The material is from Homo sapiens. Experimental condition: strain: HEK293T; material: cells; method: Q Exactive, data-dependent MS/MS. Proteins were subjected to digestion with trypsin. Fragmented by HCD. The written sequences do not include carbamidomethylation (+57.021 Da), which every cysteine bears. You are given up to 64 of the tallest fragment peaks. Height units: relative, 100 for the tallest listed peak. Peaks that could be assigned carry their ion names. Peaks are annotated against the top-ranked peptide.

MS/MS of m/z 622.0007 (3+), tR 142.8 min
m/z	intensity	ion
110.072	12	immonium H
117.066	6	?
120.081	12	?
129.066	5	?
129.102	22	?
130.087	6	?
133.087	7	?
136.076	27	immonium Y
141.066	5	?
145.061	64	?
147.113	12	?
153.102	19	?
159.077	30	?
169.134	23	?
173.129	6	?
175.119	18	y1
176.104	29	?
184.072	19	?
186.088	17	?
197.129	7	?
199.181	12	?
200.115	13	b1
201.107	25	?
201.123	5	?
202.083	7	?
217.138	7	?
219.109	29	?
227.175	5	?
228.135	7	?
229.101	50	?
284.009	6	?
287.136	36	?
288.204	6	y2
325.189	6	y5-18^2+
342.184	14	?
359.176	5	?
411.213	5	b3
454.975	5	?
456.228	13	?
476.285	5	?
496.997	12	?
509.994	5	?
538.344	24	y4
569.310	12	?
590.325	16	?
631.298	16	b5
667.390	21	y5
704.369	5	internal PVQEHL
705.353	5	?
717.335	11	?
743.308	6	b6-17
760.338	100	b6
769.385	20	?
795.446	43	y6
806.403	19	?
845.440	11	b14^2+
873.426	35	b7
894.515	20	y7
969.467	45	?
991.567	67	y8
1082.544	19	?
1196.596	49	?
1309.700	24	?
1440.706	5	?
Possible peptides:
1) (carb)-RPNYGEIPVQEHLLR (very high, 99%)
Modified residues: carbamylation on the N-terminus
Chemical formula: C82H130N26O24
Monoisotopic mass: 1862.9751 Da
Share of listed intensity explained: 36%
Protein: Cytospin-A (SPECC1L, Q69YQ0)
Location: 905-919
Organism: Homo sapiens
Neutral mass: 1862.980 Da